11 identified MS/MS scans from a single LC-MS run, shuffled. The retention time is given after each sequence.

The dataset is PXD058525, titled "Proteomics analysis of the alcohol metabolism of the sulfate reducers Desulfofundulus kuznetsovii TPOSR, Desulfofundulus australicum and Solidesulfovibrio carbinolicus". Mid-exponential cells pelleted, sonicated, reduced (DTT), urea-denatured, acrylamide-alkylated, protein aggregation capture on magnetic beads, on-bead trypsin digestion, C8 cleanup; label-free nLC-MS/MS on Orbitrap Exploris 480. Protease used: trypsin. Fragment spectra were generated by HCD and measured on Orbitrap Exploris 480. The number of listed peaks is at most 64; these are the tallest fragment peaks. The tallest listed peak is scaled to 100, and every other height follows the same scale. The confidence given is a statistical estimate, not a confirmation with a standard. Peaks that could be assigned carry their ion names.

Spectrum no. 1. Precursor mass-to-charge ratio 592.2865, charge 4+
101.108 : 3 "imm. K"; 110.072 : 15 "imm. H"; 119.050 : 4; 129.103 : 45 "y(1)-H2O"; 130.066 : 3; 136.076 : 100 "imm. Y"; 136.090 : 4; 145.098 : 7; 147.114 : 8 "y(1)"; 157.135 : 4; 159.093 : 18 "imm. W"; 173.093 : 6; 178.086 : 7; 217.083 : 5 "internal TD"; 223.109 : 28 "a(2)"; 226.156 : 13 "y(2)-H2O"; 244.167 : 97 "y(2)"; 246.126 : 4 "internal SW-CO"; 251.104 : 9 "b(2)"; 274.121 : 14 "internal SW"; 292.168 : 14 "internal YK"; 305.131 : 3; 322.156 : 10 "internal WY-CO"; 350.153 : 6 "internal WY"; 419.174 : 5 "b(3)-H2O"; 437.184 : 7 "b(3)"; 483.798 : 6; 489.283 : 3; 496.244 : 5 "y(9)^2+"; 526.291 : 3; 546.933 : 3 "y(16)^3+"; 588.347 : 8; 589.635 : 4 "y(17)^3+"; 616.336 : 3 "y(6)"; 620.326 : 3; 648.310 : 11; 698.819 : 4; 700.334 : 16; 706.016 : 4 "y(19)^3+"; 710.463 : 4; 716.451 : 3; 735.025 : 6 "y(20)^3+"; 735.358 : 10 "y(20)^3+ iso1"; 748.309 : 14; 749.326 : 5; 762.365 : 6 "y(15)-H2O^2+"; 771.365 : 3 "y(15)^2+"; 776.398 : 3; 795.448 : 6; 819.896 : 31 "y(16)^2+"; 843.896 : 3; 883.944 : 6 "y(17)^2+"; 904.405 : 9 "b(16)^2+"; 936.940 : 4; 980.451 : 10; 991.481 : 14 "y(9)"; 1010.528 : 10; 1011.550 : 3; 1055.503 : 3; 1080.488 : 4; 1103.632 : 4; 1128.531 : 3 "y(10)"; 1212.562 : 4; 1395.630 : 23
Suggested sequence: YSWYKPGADGLHPYDGVTDPK (prob. 99%)
Retention time: 25.1 min

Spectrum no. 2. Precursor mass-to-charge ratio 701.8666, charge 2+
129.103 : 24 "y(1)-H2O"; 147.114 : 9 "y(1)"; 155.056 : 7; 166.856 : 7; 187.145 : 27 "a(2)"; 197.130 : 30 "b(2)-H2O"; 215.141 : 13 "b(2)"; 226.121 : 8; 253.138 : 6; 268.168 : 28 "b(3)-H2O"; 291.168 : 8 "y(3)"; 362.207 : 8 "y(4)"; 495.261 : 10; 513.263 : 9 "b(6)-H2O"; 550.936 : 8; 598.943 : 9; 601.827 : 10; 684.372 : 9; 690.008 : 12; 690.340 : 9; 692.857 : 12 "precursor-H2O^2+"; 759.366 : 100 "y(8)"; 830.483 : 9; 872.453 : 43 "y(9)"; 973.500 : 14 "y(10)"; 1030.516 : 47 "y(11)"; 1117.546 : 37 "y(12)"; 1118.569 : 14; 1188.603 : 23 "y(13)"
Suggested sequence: ITASGTLGPNEASGK (prob. 99%)
Retention time: 12.8 min

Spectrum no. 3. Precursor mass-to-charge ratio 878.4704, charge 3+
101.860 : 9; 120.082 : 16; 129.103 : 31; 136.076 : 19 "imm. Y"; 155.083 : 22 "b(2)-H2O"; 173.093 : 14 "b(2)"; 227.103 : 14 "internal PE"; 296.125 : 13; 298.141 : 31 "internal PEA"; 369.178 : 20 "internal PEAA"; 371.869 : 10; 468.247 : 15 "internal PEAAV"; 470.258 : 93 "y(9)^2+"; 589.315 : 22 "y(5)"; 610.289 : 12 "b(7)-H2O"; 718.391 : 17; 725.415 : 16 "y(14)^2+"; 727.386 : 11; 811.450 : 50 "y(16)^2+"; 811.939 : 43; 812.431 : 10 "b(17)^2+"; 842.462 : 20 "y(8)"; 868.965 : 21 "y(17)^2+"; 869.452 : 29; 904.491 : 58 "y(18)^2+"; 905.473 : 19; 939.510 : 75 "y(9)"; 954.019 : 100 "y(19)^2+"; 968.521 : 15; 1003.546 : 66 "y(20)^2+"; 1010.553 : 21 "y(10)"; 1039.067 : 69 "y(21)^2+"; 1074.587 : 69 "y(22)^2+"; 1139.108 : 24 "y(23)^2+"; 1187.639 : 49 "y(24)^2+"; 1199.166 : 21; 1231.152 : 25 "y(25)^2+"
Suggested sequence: ATSPEAAVVADGDRVALAPPGVPGPYR (prob. 99%)
Retention time: 29.3 min

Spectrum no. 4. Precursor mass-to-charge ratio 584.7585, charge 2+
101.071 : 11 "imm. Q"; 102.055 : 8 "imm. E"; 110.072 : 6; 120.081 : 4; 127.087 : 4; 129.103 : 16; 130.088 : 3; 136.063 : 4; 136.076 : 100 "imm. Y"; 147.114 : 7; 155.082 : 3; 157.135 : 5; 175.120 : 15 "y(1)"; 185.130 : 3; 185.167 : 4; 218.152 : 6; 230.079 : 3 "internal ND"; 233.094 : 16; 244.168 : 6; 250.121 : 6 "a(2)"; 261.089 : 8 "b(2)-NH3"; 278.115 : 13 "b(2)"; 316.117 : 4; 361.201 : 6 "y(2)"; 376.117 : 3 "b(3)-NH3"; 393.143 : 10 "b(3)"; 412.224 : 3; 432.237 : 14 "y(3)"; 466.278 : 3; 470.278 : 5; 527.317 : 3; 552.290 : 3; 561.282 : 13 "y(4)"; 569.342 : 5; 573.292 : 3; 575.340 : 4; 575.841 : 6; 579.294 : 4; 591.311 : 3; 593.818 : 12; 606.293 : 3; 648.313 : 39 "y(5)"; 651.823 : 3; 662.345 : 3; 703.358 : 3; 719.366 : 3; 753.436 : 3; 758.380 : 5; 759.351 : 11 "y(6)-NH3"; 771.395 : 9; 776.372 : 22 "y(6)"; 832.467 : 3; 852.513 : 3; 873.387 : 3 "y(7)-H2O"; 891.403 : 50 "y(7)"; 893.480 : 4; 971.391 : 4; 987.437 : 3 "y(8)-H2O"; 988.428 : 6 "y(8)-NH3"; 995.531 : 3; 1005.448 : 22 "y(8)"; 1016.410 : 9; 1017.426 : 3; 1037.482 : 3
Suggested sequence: YNDQSEAWR (prob. 99%)
Retention time: 14.9 min

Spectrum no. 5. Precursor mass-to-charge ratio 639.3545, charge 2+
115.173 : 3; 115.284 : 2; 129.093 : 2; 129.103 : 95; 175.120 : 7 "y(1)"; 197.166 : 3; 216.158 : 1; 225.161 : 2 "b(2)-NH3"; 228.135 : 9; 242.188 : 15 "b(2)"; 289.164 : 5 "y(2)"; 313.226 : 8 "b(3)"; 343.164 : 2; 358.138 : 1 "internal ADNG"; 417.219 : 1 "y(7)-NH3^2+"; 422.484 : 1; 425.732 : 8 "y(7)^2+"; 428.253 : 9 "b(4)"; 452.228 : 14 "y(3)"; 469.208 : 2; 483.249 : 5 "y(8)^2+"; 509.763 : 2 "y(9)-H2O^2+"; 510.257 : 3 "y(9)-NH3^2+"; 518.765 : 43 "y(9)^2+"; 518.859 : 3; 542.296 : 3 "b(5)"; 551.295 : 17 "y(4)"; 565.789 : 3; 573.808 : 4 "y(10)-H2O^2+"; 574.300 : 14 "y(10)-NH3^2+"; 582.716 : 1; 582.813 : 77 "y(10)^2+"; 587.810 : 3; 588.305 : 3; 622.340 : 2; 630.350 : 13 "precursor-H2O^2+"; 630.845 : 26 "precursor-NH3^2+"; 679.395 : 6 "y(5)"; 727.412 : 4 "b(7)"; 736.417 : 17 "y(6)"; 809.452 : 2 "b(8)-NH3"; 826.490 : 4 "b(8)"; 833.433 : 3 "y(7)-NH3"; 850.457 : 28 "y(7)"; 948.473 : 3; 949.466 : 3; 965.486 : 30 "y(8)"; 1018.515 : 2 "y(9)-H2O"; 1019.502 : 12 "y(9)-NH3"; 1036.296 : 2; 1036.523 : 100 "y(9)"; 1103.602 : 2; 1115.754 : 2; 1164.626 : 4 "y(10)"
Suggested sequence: IKADNGKVYNR (prob. 99%)
Retention time: 6.0 min

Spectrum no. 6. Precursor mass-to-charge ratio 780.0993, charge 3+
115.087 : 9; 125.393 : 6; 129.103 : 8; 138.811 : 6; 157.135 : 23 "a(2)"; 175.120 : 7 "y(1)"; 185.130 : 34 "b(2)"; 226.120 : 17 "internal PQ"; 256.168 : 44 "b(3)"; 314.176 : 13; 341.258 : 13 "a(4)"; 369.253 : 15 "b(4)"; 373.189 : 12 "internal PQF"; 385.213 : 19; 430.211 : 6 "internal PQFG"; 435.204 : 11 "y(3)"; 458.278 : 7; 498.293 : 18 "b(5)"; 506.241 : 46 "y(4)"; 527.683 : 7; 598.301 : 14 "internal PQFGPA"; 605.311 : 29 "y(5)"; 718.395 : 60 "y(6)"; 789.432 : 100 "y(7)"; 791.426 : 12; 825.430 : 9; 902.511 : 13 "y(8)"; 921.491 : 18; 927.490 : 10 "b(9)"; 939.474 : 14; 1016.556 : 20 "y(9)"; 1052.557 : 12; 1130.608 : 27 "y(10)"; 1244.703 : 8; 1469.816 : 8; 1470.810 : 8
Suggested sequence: ALAIEPQFGPAINNLALVAMER (prob. 99%)
Retention time: 46.3 min

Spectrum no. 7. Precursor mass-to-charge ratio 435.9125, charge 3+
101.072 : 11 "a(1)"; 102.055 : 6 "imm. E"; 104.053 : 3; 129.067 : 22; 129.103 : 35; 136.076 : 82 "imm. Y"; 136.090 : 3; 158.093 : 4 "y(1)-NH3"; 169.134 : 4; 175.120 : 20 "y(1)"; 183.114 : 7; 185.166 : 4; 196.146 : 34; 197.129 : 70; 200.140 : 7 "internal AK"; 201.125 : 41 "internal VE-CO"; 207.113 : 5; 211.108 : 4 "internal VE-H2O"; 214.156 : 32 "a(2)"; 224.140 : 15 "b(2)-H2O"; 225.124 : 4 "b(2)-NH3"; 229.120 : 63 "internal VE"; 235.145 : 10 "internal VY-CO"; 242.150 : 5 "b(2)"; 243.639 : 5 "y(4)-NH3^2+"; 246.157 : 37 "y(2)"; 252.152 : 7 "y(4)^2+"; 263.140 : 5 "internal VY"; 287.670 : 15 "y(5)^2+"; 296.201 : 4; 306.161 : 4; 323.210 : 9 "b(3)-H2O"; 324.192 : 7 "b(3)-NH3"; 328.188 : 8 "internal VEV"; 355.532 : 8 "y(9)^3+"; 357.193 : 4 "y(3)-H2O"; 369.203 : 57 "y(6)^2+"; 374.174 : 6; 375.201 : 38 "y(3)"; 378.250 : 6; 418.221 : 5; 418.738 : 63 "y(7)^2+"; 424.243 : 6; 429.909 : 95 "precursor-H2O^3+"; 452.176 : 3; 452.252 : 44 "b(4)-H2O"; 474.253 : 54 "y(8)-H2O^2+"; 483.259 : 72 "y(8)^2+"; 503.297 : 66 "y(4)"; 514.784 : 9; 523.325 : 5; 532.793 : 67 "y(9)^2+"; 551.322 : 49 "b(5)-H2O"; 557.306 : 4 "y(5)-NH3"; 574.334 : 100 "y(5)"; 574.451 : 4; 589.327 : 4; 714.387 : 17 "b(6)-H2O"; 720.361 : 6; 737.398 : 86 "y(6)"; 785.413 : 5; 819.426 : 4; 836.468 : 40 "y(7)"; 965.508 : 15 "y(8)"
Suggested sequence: QIVEVYAKEAR (prob. 99%)
Retention time: 14.5 min

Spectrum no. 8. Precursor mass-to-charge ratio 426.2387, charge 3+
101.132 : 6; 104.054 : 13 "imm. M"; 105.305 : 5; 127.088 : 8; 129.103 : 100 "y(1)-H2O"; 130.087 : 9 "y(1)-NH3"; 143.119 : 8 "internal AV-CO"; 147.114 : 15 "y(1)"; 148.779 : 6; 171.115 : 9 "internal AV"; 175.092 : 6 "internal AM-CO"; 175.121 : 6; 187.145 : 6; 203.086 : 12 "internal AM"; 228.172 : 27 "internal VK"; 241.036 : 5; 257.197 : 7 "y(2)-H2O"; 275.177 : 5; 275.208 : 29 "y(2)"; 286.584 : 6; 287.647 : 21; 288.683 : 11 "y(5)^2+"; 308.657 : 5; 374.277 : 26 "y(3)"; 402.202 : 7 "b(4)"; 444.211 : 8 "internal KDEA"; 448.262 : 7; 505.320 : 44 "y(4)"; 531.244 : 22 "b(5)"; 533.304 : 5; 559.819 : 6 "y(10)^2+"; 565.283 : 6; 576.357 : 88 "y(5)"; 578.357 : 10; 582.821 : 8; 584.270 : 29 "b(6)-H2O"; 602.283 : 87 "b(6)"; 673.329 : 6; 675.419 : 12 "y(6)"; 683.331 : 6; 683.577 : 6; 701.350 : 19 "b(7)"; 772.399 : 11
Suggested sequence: GTKDEAVAMVKK (prob. 99%)
Retention time: 8.6 min

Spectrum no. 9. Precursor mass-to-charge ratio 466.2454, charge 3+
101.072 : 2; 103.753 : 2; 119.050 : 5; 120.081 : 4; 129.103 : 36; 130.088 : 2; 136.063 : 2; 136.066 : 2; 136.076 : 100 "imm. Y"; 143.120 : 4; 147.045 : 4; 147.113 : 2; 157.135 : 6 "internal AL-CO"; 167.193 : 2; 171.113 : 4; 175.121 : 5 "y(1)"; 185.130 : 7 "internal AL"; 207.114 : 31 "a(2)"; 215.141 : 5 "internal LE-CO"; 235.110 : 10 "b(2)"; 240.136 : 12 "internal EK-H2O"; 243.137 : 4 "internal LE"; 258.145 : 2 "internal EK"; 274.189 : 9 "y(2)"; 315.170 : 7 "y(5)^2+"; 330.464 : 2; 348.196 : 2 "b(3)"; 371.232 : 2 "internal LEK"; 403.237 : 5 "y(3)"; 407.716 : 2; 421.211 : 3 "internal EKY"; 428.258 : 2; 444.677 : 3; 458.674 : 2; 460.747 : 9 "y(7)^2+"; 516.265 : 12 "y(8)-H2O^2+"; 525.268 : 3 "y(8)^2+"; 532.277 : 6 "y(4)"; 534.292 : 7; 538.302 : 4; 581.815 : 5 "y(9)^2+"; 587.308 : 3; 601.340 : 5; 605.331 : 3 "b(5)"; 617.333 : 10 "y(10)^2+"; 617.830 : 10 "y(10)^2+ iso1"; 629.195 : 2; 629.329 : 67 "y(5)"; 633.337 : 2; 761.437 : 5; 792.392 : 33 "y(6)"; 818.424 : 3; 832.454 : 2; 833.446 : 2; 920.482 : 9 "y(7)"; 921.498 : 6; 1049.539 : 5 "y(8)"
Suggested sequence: YALEKYPEEVR (prob. 99%)
Retention time: 17.9 min

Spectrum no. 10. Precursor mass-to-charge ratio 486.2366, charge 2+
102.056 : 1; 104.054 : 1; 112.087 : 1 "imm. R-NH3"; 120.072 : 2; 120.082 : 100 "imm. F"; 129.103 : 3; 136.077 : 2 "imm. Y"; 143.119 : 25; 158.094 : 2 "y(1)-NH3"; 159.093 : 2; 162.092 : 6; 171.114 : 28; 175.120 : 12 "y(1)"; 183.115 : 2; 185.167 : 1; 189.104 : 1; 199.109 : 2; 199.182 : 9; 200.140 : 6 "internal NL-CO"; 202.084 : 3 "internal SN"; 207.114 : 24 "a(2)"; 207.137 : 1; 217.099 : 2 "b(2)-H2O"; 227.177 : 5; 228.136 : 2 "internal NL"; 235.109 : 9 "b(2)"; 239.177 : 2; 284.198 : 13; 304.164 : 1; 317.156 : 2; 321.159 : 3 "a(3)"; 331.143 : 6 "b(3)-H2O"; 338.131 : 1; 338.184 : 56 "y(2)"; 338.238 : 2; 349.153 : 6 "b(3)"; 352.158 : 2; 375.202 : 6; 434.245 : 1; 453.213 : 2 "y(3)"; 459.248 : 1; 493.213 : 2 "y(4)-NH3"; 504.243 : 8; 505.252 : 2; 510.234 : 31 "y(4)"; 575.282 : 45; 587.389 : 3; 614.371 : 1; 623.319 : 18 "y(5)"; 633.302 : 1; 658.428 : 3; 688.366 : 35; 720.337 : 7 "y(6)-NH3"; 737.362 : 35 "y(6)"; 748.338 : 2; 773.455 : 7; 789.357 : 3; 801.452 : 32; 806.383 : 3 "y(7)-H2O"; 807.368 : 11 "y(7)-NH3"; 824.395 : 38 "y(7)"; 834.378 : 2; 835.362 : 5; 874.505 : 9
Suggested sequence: FSNLGDYR (prob. 99%)
Probable co-eluting peptide: AVLLAEAER (2+, m/z 486.28): b(2) 171.11, b(3) 284.20, y(2) 304.16, y(3) 375.20, y(4) 504.24, y(5) 575.28, y(6) 688.37, y(7) 801.45
Retention time: 18.5 min

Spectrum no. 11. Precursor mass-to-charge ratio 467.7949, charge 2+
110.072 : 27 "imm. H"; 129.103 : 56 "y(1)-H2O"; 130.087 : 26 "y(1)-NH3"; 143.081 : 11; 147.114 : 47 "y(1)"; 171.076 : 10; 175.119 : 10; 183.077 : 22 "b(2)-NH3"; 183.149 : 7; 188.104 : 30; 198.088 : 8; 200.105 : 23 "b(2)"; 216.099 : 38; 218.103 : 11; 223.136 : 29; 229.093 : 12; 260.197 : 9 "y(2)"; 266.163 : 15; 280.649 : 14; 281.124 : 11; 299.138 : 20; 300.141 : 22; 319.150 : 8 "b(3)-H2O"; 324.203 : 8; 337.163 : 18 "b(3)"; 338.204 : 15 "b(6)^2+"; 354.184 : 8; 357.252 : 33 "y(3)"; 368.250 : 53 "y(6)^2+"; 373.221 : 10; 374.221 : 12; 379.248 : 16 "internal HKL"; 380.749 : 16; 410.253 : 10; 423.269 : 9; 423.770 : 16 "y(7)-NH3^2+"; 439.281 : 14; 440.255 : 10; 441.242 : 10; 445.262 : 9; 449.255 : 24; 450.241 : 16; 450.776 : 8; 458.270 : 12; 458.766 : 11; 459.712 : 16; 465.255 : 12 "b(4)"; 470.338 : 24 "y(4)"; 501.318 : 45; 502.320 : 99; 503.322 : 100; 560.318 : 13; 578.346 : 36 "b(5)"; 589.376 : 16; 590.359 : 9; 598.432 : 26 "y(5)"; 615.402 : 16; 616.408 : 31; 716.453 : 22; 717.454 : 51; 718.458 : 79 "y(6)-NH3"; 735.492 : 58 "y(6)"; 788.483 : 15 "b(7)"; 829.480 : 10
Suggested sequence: AQHKLPIK (prob. 90%)
Retention time: 6.2 min